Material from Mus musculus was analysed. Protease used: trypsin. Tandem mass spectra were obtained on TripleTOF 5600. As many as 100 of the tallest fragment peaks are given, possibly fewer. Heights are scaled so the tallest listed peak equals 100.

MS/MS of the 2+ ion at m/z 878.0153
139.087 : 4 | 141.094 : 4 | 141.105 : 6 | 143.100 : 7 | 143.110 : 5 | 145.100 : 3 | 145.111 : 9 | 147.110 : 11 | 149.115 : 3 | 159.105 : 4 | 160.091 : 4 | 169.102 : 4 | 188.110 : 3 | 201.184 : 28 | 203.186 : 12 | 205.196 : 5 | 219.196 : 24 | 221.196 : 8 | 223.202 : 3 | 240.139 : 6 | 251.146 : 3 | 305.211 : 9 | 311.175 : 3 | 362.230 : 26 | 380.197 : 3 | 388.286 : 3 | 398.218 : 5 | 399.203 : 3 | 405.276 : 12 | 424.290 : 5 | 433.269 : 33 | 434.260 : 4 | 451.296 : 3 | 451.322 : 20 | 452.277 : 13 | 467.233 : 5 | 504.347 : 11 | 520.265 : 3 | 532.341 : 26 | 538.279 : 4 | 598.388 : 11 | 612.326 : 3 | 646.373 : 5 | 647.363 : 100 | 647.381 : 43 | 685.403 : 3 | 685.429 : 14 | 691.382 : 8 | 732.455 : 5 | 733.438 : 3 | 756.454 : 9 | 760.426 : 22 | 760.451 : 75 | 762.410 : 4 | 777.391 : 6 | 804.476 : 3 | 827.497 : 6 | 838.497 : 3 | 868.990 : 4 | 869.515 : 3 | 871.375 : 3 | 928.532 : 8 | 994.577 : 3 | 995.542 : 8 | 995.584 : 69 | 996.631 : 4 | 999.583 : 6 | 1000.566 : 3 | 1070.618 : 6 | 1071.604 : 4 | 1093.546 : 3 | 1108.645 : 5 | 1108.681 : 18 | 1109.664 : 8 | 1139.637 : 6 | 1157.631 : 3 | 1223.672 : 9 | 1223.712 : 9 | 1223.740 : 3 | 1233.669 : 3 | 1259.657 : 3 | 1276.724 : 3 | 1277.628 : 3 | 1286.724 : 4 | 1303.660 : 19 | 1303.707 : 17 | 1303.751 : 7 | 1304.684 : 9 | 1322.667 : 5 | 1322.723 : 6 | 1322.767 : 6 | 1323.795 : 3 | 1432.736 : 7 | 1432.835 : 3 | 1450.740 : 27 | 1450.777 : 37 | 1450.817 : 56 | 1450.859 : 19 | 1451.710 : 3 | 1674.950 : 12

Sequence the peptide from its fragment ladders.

The precursor sits at m/z 878.0153 with charge 2+, so the neutral mass is 1754.016 Da.

The y series is read from the C-terminus and starts from water plus a proton (19.018):
y1 451.322: +432.304 = K(+304.21)
y2 598.388: +147.066 = F
y3 685.429: +87.041 = S
y4 756.454: +71.025 = A
y5 827.497: +71.043 = A
y7 995.584: +168.087 = a gap consistent with A + P
y8 1108.681: +113.097 = L/I
y9 1223.712: +115.031 = D
y10 1322.767: +99.055 = V
Difference between MH+ and the last y ion: 432.26 = a gap consistent with Q, or A + G, after taking off the terminal +304.21

b series | from N-terminus | start H+ (1.007):
b1 362.230: +361.223 = G with the terminal +304.21
b2 433.269: +71.039 = A
b3 532.341: +99.072 = V
b4 647.363: +115.022 = D
b5 760.451: +113.088 = L/I
b7 928.532: +168.081 = a gap consistent with A + P
b8 999.583: +71.051 = A
b9 1070.618: +71.035 = A
b10 1157.631: +87.013 = S
From the final b ion to the full peptide (MH+, water subtracted): 579.38 = a gap consistent with F + K(+304.21)

Result: (+304.21)-GAVDL[168.081]AASFK(+304.21), incomplete where a mass is shown. L stands for leucine or isoleucine, which have the same mass.

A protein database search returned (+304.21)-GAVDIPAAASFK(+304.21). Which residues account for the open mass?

PA weighs 168.090, for the gap of 168.081.
Whole peptide: calculated 1754.019 Da, measured 1754.016.

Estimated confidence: 99%
Identified fragments: 647.36 [b4+]; 760.45 [b5+]; 995.58 [y7+]; 433.27 [b2+]; 362.23 [b1+]; 532.34 [b3+]; 451.32 [y1+]; 1108.68 [y8+]; 685.43 [y3+]; 405.28 [a2+]; 598.39 [y2+]; 504.35 [a3+]; 756.45 [y4+]; 305.21 [cleaved tag]; 1223.71 [y9+]; 928.53 [b7+]; 1322.77 [y10+]; 827.50 [y5+]; 1070.62 [b9+]; 1139.64 [b10-H2O+]; 999.58 [b8+]; 732.46 [a5+]; 1286.72 [b11-H2O+]; 869.52 [precursor-NH3++]; 1157.63 [b10+]